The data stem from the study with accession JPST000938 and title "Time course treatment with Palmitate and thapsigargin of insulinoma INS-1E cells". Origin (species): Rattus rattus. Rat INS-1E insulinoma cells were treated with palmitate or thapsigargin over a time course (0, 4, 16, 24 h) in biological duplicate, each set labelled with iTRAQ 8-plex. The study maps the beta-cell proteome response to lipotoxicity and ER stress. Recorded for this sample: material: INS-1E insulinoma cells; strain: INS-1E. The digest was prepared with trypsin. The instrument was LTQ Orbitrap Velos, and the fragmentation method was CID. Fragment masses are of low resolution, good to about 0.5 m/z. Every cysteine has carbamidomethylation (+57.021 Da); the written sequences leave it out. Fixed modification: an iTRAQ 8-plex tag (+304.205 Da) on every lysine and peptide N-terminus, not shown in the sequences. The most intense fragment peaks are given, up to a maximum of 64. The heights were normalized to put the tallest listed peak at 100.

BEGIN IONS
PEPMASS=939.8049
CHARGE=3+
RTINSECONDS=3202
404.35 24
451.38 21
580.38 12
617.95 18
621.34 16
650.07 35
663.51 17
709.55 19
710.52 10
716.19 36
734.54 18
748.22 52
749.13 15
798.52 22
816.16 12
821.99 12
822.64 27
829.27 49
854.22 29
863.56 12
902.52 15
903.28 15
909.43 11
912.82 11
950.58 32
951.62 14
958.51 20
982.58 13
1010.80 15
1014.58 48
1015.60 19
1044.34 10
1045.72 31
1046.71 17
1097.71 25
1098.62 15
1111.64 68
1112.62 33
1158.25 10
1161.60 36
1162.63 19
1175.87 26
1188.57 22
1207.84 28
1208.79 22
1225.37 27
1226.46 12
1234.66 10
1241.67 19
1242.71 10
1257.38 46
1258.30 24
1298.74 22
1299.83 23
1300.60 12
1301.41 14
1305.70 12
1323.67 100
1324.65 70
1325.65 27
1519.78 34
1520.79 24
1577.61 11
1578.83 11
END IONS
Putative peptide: VTGFLCEPDPVHFSEAM[Oxidation]EK 99%
Modified residues: oxidation on M17; Molecular formula: C111[13C]14H193N29[15N]2O38S2; Calculated mass: 2816.3975 Da; Mass error: -1.6 ppm; Intensity explained: 56%; From protein: Alpha-1,3/1,6-mannosyltransferase ALG2 (Alg2, A6KJG8); Protein positions: 357-375; Measured neutral mass: 2816.393 Da; Residues the ladder does not order: T2-F4, P8-D9, P10-V11, S14-E15, A16-M17
Peak annotations:
ion	m/z
y_1	451.38
y_2	580.38
y_4	798.52
y_6	1014.58
y_7	1161.60
y_8	1298.74
y_8^2	650.07
y_10^2	748.22
y_12^2	854.22
y_18^2	1207.84
b_1	404.35
b_4	709.55
b_5	822.64
b_6	982.58
b_7	1111.64
b_9	1323.67
b_11	1519.78
b_12^2	829.27
b_13^2	902.52
b_15^2	1010.80
b_9-H2O	1305.70
y_5-H2O or y_13-H2O^2	909.43
b_4 isotope	710.52
y_6 isotope	1015.60
b_7 isotope	1112.62
y_7 isotope	1162.63
b_9 isotope	1324.65
b_11 isotope	1520.79